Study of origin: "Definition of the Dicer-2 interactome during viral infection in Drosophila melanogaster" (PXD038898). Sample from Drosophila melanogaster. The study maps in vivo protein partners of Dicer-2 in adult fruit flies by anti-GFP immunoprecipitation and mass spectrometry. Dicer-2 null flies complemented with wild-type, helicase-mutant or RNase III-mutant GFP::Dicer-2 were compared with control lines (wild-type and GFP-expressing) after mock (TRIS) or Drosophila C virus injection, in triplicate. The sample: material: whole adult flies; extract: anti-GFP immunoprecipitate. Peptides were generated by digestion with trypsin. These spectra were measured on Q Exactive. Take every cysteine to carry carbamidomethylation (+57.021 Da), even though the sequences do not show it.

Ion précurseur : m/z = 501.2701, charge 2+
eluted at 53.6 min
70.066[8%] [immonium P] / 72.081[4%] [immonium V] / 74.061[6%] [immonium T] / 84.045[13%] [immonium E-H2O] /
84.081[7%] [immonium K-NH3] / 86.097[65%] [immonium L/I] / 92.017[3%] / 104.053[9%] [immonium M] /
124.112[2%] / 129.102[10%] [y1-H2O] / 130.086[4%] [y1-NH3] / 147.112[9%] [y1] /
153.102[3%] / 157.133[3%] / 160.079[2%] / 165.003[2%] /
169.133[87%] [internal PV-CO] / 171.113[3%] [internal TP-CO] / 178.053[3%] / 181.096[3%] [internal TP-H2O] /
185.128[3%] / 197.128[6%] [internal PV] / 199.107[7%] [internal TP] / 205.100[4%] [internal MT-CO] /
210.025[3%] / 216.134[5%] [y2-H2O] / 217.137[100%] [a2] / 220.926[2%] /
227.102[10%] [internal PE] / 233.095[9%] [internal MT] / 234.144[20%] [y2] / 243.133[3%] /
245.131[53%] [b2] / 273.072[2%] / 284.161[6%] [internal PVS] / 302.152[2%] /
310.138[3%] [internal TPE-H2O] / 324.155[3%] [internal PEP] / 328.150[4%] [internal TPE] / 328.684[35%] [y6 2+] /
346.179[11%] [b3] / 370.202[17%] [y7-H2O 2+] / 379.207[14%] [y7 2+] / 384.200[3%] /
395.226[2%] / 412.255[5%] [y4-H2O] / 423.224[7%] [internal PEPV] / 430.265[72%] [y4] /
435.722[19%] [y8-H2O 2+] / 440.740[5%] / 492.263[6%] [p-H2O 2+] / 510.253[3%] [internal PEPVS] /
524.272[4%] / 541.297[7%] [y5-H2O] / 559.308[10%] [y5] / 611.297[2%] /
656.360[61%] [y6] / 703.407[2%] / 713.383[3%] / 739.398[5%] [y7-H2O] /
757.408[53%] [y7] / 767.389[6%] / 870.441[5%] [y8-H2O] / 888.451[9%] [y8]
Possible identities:
  LMTPEPVSK (prob. 99%)
Mods: none | Calculated monoisotopic mass: 1000.5263 Da | Error: -0.7 ppm | Bonds covered: 7 of 8 | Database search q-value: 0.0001